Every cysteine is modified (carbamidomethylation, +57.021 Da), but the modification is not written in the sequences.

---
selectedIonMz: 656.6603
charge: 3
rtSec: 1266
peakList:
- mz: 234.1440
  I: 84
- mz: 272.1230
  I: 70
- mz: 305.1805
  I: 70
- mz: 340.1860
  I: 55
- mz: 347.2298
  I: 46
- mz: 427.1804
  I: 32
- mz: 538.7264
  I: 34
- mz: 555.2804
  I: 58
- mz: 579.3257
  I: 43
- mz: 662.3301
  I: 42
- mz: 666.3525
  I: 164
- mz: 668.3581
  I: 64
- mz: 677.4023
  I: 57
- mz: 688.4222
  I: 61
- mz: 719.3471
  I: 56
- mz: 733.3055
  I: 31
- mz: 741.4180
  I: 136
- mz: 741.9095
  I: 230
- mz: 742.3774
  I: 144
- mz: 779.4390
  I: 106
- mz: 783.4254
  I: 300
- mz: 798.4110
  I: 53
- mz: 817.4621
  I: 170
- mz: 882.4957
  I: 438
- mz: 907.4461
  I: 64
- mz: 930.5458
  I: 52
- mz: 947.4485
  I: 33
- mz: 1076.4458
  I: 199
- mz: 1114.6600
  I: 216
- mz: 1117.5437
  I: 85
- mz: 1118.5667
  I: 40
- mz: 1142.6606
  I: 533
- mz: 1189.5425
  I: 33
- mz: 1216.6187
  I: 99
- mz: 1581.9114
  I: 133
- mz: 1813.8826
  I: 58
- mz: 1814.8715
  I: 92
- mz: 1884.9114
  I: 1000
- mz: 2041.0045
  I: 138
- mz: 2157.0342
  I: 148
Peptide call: SRSASEDLDDILSSIFGR - 0.90
Modifications: none; Molecular formula: C82H134N24O32; Monoisotopic mass: 1966.9596 Da; Precursor error: -0.3 ppm; Explained intensity: 11%; Bonds covered: 5 of 17; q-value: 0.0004
What each peak is: 579.3257 y5; 666.3525 y6; 779.4390 y7; 733.3055 b7; 1076.4458 b10; 538.7264 b10++; 1189.5425 b11

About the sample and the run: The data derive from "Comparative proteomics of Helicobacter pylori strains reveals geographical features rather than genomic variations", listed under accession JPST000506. Sample details: organism: Helicobacter pylori. The peptides come from proteins digested with trypsin.